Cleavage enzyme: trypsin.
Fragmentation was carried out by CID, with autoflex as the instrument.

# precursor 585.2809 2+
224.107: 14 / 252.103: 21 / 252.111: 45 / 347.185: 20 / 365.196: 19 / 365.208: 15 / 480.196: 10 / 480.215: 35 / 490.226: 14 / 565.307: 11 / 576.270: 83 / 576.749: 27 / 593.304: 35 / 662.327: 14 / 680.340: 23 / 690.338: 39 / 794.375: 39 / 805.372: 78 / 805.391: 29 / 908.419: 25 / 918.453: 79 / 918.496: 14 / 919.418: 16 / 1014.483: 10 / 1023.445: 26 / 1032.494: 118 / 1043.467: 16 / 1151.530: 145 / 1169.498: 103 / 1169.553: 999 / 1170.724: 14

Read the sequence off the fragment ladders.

Neutral mass 1168.547 Da (precursor m/z 585.2809, 2+).

From a start of water plus a proton (19.018), the y ions read from the C-terminal end:
y 490.226: +471.208 = a gap, not read here
y 690.338: +200.112 = possibly L/I + S, or T + V
y 805.372: +115.034 = D
y 918.453: +113.081 = L/I
y 1032.494: +114.041 = N
From the final y ion to the full peptide (MH+): 137.06 = H

The b series goes from the N-terminus, and its starting value is a proton (1.007):
b2 252.111: +251.104 = possibly H + N
b3 365.196: +113.085 = L/I
b4 480.215: +115.019 = D
b5 593.304: +113.089 = L/I
b6 680.340: +87.036 = S
b7 794.375: +114.035 = N
b8 908.419: +114.044 = N
b9 1023.445: +115.026 = D
Subtract the last b ion from the whole peptide (MH+, less water): 128.10 = K

Sequence matched: HNIDISNNDK (theoretical mass 1168.547 Da). These steps cannot tell L from I.

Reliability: near certain
Peak identities: 1169.553 (parent) | 1032.494 (y9) | 576.270 (parent-H2O++) | 918.453 (y8) | 805.372 (y7) | 252.111 (b2) | 690.338 (y6) | 794.375 (b7) | 593.304 (b5) | 480.215 (b4) | 1023.445 (b9) | 908.419 (b8) | 680.340 (b6) | 347.185 (b3-H2O) | 365.196 (b3) | 662.327 (b6-H2O) | 490.226 (y4) | 565.307 (a5) | 1014.483 (y9-H2O)